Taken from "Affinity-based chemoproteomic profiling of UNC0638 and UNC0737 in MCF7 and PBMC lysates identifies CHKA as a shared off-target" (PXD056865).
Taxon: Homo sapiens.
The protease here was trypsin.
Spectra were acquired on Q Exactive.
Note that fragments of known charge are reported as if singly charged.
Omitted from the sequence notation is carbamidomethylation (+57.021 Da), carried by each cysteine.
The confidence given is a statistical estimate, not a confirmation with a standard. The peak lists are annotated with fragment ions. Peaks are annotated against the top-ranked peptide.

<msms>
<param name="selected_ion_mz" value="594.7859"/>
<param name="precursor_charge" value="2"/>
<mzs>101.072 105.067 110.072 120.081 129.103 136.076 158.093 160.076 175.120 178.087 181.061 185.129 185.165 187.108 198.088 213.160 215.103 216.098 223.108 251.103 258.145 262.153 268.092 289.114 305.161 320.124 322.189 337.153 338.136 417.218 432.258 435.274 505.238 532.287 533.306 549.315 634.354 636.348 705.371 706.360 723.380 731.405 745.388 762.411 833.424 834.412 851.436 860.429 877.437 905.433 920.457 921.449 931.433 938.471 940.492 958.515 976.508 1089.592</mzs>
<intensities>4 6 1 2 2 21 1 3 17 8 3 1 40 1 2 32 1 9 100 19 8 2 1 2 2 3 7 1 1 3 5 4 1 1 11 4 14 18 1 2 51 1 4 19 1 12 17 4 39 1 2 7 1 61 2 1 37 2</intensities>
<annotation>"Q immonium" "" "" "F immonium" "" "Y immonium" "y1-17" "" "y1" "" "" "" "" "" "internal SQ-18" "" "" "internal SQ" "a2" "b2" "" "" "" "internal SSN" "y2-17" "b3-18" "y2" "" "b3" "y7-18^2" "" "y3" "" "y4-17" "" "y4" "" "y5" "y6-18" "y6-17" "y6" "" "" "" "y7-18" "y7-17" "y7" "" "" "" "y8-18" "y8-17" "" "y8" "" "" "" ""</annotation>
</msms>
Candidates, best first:
1. SYSQSSNLFR (prob. 99%)
Mass error: +0.1 ppm
Cleavages seen: 8 of 9
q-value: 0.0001
Protein: Zinc finger protein 24 (ZNF24, P17028)
Order not fixed by the main ion series: S1-Y2